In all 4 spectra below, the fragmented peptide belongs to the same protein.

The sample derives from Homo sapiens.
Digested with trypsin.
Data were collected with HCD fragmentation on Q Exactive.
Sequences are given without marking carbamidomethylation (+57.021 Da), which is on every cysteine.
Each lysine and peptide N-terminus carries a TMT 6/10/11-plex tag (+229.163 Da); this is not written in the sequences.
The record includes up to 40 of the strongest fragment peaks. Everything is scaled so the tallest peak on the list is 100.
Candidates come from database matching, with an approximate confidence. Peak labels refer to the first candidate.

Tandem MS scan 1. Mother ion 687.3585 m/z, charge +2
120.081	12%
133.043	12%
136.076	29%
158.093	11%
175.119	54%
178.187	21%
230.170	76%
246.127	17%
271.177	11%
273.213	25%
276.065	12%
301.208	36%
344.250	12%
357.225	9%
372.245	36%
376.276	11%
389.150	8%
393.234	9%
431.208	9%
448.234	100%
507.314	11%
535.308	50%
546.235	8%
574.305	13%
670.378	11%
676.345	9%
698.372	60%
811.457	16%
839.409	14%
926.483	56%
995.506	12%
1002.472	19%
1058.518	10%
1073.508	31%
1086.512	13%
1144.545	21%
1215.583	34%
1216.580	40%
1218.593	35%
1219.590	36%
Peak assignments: y_1 175.119, y_3 448.234, y_5 676.345, y_6 839.409, y_7 1002.472, y_8 1073.508, b_1 301.208, b_2 372.245, b_3 535.308, b_4 698.372, b_5 811.457, b_6 926.483, b_7 1086.512, y_1-NH3 158.093, y_2-NH3 271.177, y_3-NH3 431.208, y_4-NH3 546.235, a_1 273.213, a_2 344.250, a_3 507.314, a_4 670.378, a_7 1058.518, DC internal 276.065, IDC internal 389.150, immonium C(cam) 133.043, immonium Y 136.076, intact tag 230.170
Top candidate: AAYYIDCIR (confidence 0.99)

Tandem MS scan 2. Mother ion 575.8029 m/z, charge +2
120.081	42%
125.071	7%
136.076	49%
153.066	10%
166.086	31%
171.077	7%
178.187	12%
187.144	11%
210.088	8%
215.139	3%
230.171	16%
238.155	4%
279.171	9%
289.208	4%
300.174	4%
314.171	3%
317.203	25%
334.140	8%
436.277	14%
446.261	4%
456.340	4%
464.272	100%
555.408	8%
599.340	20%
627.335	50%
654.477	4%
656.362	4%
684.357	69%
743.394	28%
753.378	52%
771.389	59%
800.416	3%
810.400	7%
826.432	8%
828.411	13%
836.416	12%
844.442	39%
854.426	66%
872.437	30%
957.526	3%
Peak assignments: y_1 166.086, y_2 279.171, b_1 317.203, b_2 464.272, b_3 627.335, b_4 684.357, b_5 771.389, b_6 872.437, b_2-H2O 446.261, b_5-H2O 753.378, b_6-H2O 854.426, a_1 289.208, a_2 436.277, a_3 599.340, a_4 656.362, a_5 743.394, a_6 844.442, TL-CO internal 187.144, TL internal 215.139, immonium F 120.081, immonium Y 136.076, intact tag 230.171
Top candidate: SFYGSTLF (confidence 0.99)

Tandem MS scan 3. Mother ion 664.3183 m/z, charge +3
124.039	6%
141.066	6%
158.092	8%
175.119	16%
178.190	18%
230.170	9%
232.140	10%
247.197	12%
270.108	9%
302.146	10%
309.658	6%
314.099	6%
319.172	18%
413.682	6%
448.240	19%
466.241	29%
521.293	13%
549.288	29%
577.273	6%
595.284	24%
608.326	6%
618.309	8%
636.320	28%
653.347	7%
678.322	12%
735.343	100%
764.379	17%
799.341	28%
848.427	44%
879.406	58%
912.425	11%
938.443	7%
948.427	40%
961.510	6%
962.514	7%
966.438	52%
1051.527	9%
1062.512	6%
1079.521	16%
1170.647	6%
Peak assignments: y_1 175.119, y_2 232.140, y_3 319.172, y_4 466.241, y_5 595.284, y_7 799.341, y_8 912.425, y_12^2 678.322, b_1 448.240, b_2 549.288, b_3 636.320, b_4 764.379, b_5 879.406, b_6 966.438, b_7 1079.521, y_1-NH3 158.092, y_3-NH3 302.146, y_5-H2O 577.273, y_7-CH4SO 735.343, y_8-CH4SO 848.427, y_9-CH4SO 961.510, b_3-H2O 618.309, b_6-H2O 948.427, a_2 521.293, a_3 608.326, a_6 938.443, a_7 1051.527, intact tag 230.170, y_9-CH4SO isotope 962.514
Top candidate: W[Dioxidation]TSQDSLLGM[Oxidation]EFSGR (confidence 0.90)

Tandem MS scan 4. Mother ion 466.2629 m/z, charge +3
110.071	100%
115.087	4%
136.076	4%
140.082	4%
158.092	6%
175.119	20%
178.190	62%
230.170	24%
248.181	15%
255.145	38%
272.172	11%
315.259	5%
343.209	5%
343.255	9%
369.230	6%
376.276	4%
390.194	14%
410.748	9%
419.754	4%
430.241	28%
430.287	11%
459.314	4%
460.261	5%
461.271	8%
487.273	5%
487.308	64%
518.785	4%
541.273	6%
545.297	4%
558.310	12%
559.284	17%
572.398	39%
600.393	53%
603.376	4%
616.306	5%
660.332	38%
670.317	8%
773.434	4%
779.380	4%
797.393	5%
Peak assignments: y_1 175.119, y_2 272.172, y_3 343.209, y_4 430.241, y_5 559.284, y_6 660.332, y_7 797.393, b_1 343.255, b_2 430.287, b_3 487.308, b_4 600.393, b_5^2 369.230, b_6^2 419.754, y_1-NH3 158.092, y_2-NH3 255.145, y_5-H2O 541.273, y_7-H2O 779.380, y_7-H2O^2 390.194, b_6-H2O^2 410.748, b_8-H2O^2 518.785, a_1 315.259, a_3 459.314, a_4 572.398, prec-H2O^3 460.261, immonium H 110.071, intact tag 230.170
Top candidate: ISGLHTESAPR (confidence 0.99)

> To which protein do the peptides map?
Fatty acid synthase (FASN, P49327).